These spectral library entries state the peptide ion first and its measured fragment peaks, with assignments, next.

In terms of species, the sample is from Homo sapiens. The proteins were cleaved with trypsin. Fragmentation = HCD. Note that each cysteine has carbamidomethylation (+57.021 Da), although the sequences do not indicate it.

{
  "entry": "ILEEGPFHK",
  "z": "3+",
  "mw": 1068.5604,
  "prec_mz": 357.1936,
  "mz": [84.045, 84.081, 86.097, 101.071, 102.055, 110.072, 120.081, 127.087, 129.102, 130.086, 143.118, 147.113, 155.118, 156.076, 175.119, 183.149, 185.164, 195.076, 197.128, 199.181, 201.123, 211.144, 213.087, 214.118, 215.139, 224.140, 225.124, 226.127, 227.175, 231.097, 241.082, 243.134, 244.096, 244.167, 258.144, 259.093, 266.150, 284.172, 285.136, 288.203, 293.161, 294.182, 348.677, 361.220, 389.250, 411.217, 413.196, 431.241, 439.210, 461.292, 483.269, 502.336, 528.293, 551.247, 568.248, 585.314, 586.327, 599.351, 616.378, 696.347, 697.337, 714.356, 825.387, 843.400],
  "h": [0.04, 0.08, 1.00, 0.01, 0.04, 0.06, 0.04, 0.01, 0.08, 0.05, 0.02, 0.09, 0.03, 0.01, 0.04, 0.01, 0.02, 0.01, 0.01, 0.07, 0.02, 0.02, 0.02, 0.02, 0.12, 0.01, 0.01, 0.02, 0.02, 0.02, 0.02, 0.08, 0.02, 0.06, 0.01, 0.01, 0.06, 0.05, 0.02, 0.02, 0.03, 0.02, 0.02, 0.01, 0.03, 0.01, 0.06, 0.02, 0.02, 0.01, 0.01, 0.04, 0.02, 0.01, 0.02, 0.07, 0.02, 0.02, 0.05, 0.03, 0.01, 0.06, 0.01, 0.03],
  "ann": ["imm(E-H2O)", "imm(K-NH3)", "imm(L/I)", "", "imm(E)", "imm(H)", "imm(F)", "", "y1-H2O", "y1-NH3", "", "y1", "", "", "", "", "", "", "", "a2", "", "", "", "", "int LE-CO", "", "int LE-H2O", "", "b2", "int EE-CO", "int EE-H2O", "int LE", "", "", "", "int EE", "", "y2", "int FH", "", "y5^2+", "", "y6-H2O^2+", "", "", "", "y7-H2O^2+", "y3", "int GPFH", "", "", "", "y4", "", "", "y5", "", "", "", "y6-H2O", "y6-NH3", "y6", "y7-H2O", "y7"]
}
Posterior probability: 0.99

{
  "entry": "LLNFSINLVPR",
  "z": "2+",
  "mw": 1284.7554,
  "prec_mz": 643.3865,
  "mz": [110.384, 110.390, 120.081, 175.120, 199.181, 211.599, 227.176, 234.124, 262.119, 272.172, 284.010, 299.112, 313.029, 315.041, 341.219, 361.991, 371.242, 427.189, 427.967, 493.918, 527.213, 598.369, 711.453, 748.746, 798.484, 799.499, 945.549, 1059.584],
  "h": [0.10, 0.08, 0.13, 0.15, 0.83, 0.06, 0.37, 0.14, 0.08, 0.69, 0.08, 0.18, 0.08, 0.08, 0.15, 0.07, 0.29, 0.09, 0.09, 0.08, 0.08, 0.46, 0.32, 0.10, 1.00, 0.10, 0.34, 0.67],
  "ann": ["", "", "imm(F)", "y1", "a2", "", "b2", "int NF-CO", "int NF", "y2", "", "", "", "", "b3", "", "y3", "", "", "", "", "y5", "y6", "", "y7", "", "y8", ""]
}
Posterior probability: 0.99

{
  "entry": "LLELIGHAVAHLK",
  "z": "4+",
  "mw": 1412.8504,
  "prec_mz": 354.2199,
  "mz": [102.055, 110.072, 120.081, 129.066, 129.102, 130.086, 141.066, 143.118, 147.113, 150.067, 167.093, 178.061, 195.088, 197.128, 199.181, 209.103, 215.139, 223.155, 225.123, 227.176, 242.186, 243.134, 251.151, 260.197, 266.125, 287.148, 308.171, 322.188, 337.198, 343.691, 351.214, 356.219, 365.195, 379.207, 388.232, 393.264, 397.256, 399.225, 400.233, 416.743, 421.258, 436.228, 464.294, 468.293, 473.286, 492.292, 516.269, 529.827, 532.288, 545.297, 564.316, 567.360, 573.288, 585.346, 638.398, 658.379, 662.396, 686.376, 702.393, 773.440, 775.462, 799.460, 832.479, 945.564],
  "h": [0.17, 0.57, 0.03, 0.06, 0.29, 0.18, 0.05, 0.03, 0.36, 0.03, 0.19, 0.14, 0.46, 0.46, 1.00, 0.13, 0.76, 0.03, 0.07, 0.20, 0.04, 0.38, 0.08, 0.24, 0.18, 0.07, 0.20, 0.05, 0.03, 0.06, 0.06, 0.08, 0.04, 0.17, 0.24, 0.03, 0.14, 0.15, 0.05, 0.42, 0.05, 0.08, 0.07, 0.23, 0.22, 0.10, 0.05, 0.10, 0.03, 0.03, 0.03, 0.23, 0.12, 0.04, 0.58, 0.05, 0.05, 0.15, 0.04, 0.06, 0.05, 0.06, 0.28, 0.03],
  "ann": ["imm(E)", "imm(H)", "", "", "y1-H2O", "y1-NH3", "", "", "y1", "", "int GH-CO", "", "int GH", "", "a2", "int HA", "int LE-CO", "int HL-CO", "int LE-H2O", "b2", "y2-H2O", "int LE", "int HL", "y2", "int GHA", "", "int IGH", "int AHL", "", "", "", "b3", "int GHAV", "int IGHA", "y7^2+", "", "y3", "", "", "y8^2+", "int LIGH", "", "", "y4", "y9^2+", "", "", "y10^2+", "", "", "", "y5", "", "y11-H2O^2+", "y6", "", "", "", "", "", "y7", "", "y8", "y9"]
}
Posterior probability: 0.99

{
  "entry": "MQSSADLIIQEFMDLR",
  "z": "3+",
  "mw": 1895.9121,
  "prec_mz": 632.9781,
  "mz": [101.072, 102.056, 104.054, 120.081, 129.103, 131.118, 136.076, 147.113, 157.098, 158.093, 169.098, 175.120, 199.181, 214.155, 225.124, 226.155, 227.176, 242.151, 244.167, 258.109, 260.107, 270.182, 288.204, 355.235, 356.238, 398.241, 399.244, 403.231, 407.230, 408.233, 456.211, 460.719, 474.220, 488.257, 523.260, 534.273, 587.303, 596.383, 614.399, 620.235, 638.287, 681.341, 715.307, 733.319, 750.363, 751.371, 752.374, 810.384, 828.390, 846.406, 864.458, 865.459, 866.461, 920.434, 921.418, 938.442, 975.496, 976.497, 977.493, 993.518, 994.521, 1051.526, 1106.602, 1107.605],
  "h": [0.19, 0.09, 0.19, 0.40, 0.86, 0.17, 0.10, 0.17, 0.61, 0.17, 0.09, 0.24, 0.25, 0.09, 0.10, 0.09, 0.12, 0.59, 0.69, 0.12, 0.16, 0.25, 1.00, 0.11, 0.12, 0.13, 0.14, 0.19, 0.11, 0.13, 0.13, 0.11, 0.11, 0.15, 0.11, 0.17, 0.08, 0.09, 0.13, 0.23, 0.19, 0.52, 0.14, 0.29, 0.11, 0.27, 0.39, 0.64, 0.09, 0.15, 0.23, 0.48, 0.56, 0.09, 0.29, 0.69, 0.11, 0.27, 0.33, 0.24, 0.41, 0.40, 0.14, 0.40],
  "ann": ["imm(Q)", "imm(E)", "imm(M)", "imm(F)", "", "", "", "", "", "y1-NH3", "", "y1", "", "", "", "", "", "", "", "", "b2", "", "y2", "int IIQ", "", "", "", "y3", "", "", "", "y7-H2O^2+", "", "", "", "y4", "", "", "", "b6", "", "y5", "b7-H2O", "b7", "", "", "", "y6", "b8-H2O", "b8", "", "", "", "y7-H2O", "y7-NH3", "y7", "", "", "", "", "", "y8", "", ""]
}
Posterior probability: 0.99